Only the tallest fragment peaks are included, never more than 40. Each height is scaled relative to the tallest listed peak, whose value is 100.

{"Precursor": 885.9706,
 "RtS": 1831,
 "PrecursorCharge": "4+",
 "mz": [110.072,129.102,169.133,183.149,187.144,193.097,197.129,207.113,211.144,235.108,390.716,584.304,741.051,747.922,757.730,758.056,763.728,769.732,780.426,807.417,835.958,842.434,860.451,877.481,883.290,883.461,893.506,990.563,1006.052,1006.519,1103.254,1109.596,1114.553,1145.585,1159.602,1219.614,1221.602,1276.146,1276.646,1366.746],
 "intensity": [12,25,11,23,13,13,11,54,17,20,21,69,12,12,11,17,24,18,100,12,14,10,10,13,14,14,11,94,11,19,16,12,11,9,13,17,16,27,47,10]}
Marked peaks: y5+ (584.304), y7+ +PV (780.426), y7++ (390.716), y8+ +L (893.506), y9+ +P (990.563), b2+ +SF (235.108), b24+++ (769.732), b25++ +M (1219.614), b26++ +I (1276.146), b27+++ +P (883.461), y1-H2O+ (129.102), y15-NH3++ (807.417), b24-NH3++ (1145.585), a2+ (207.113), internal PV-CO (169.133), internal IP-CO (183.149), internal PV (197.129), internal IP (211.144), imm H (110.072), b26++ iso1 (1276.646)
Peptide call: SFSNAGLSIGGKKYATGIGTHATSMIPLPVPENPK
Match probability: 0.60
Not ruled out: n/a
Precursor neutral mass: 3539.853 Da

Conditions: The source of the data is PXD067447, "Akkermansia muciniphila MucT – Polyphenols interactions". The sample derives from Akkermansia muciniphila ATCC BAA-835. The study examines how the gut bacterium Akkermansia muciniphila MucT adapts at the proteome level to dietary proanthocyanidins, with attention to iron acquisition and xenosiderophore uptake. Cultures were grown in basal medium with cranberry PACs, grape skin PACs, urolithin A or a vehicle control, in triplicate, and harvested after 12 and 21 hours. Sample conditions: strain: MucT (ATCC BAA-835); material: cells; medium: basal medium; treatment: vehicle control; time: 21 h. Digestion was done with trypsin. MS/MS on Orbitrap Exploris 480, fragmentation by HCD.